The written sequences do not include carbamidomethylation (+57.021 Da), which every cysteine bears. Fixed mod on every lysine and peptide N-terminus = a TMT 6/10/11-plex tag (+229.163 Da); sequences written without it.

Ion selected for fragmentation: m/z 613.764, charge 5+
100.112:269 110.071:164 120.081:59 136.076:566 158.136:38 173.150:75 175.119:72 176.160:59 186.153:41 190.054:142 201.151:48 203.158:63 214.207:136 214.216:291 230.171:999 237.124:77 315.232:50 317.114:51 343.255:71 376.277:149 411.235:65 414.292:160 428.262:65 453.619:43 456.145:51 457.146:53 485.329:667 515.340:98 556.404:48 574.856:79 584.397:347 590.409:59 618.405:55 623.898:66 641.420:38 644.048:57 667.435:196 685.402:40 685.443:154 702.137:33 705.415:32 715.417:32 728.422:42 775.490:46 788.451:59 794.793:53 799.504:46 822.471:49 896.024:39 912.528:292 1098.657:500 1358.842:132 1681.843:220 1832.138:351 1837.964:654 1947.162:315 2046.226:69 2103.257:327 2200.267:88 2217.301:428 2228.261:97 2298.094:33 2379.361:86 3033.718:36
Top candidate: LAAVTYNGVDNNKNKGQLTK
Chance of being right: 0.99
Modified residues: only the fixed ones; Formula: C124[13C]16H234N32[15N]4O39; Calculated mass: 3063.7852 Da; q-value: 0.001; Source protein: Septin-7 (SEPTIN7, Q16181); Organism: Homo sapiens; Neutral mass: 3063.784 Da; Residues whose order the peaks leave open: N11-K13, N14-K15, G16-Q17, L18-T19
Assignments: 136.076 = immonium Y; 230.171 = intact tag; 343.255 = b_1; 376.277 = y_1; 414.292 = b_2; 485.329 = b_3; 556.404 = a_4; 584.397 = b_4; 590.409 = y_3; 623.898 = y_7++; 667.435 = b_5-H2O; 685.443 = b_5; 775.490 = y_5; 1832.138 = y_10; 1947.162 = y_11; 2046.226 = y_12; 2103.257 = y_13; 2200.267 = y_14-NH3; 2217.301 = y_14

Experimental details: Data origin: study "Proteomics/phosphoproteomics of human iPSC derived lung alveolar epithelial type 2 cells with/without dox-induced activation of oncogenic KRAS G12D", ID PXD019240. In terms of species, the sample is from Homo sapiens. Sample details: strain: iPSC line with NKX2-1 GFP and SFTPC tdTomato reporters; material: iPSC-derived alveolar epithelial type 2 cells; genotype: doxycycline-inducible KRAS G12D in AAVS1; extract: whole proteome; tmt mix: doxycycline vs vehicle. Digestion protease: trypsin. Data were collected on Q Exactive HF-X. Fragments with a clear isotope pattern were recalculated as singly charged ions.